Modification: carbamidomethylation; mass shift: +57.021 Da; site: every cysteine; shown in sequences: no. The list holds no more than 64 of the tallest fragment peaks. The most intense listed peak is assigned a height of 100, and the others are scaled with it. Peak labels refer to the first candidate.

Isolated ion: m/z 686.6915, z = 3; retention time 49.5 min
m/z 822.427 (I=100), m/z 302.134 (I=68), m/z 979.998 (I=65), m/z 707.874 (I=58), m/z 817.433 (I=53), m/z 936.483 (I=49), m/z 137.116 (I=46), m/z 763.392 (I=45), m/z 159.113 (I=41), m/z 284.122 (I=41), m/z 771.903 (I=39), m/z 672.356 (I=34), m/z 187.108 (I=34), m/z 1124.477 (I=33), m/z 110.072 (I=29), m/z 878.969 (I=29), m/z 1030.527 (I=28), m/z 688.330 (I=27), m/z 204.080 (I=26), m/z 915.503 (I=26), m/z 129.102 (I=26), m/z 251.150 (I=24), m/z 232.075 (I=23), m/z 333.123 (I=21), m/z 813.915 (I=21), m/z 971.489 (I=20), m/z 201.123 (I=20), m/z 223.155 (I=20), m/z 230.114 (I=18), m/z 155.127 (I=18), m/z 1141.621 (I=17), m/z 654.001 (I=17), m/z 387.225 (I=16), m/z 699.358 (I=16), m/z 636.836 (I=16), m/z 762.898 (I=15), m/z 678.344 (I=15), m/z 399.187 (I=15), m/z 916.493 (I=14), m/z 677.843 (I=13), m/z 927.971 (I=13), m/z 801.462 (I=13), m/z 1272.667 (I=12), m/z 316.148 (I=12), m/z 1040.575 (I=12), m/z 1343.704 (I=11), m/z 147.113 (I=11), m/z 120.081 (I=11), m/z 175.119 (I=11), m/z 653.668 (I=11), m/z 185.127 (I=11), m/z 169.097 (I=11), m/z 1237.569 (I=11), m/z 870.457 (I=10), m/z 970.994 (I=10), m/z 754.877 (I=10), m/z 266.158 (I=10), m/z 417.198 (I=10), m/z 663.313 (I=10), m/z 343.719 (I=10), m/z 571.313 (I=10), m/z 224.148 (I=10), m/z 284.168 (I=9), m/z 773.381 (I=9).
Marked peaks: 129.102 -> y_1-H2O; 147.113 -> y_1; 159.113 -> a_2; 169.097 -> b_2-H2O; 185.127 -> internal AL; 187.108 -> b_2; 201.123 -> y_2-NH3; 230.114 -> internal TQ; 284.122 -> b_3-H2O; 302.134 -> b_3; 316.148 -> internal SDL; 343.719 -> y_6^2; 417.198 -> internal SDLT; 636.836 -> y_11^2; 653.668 -> y_18^3; 654.001 -> y_18^3+i; 672.356 -> y_12^2; 699.358 -> y_13-NH3^2; 707.874 -> y_13^2; 762.898 -> y_14-H2O^2; 763.392 -> y_14-NH3^2; 771.903 -> y_14^2; 801.462 -> y_7; 813.915 -> y_15-NH3^2; 822.427 -> y_15^2; 870.457 -> y_16-NH3^2; 878.969 -> y_16^2; 915.503 -> y_8; 927.971 -> y_17-NH3^2; 936.483 -> y_17^2; 970.994 -> y_18-H2O^2; 971.489 -> y_18-NH3^2; 979.998 -> y_18^2; 1030.527 -> y_9; 1272.667 -> y_11; 1343.704 -> y_12
Possible peptides: {"VSDLTQAANKN[Deamidated]NDALRQAK": "favoured, 65%", "VSDLTQAANKNN[Deamidated]DALRQAK": "outside chance, 30%"}
Localization is not certain.
Species: Homo sapiens | Neutral mass: 2057.053 Da

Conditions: Origin (species): Homo sapiens. The sample: material: prostate tissue, FFPE radical prostatectomy; extract: whole cell protein extract, FASP digest; method: super-SILAC spike-in, SAX fractionation, Q Exactive. Enzymatic digestion was performed using trypsin. Peptide fragmentation: HCD.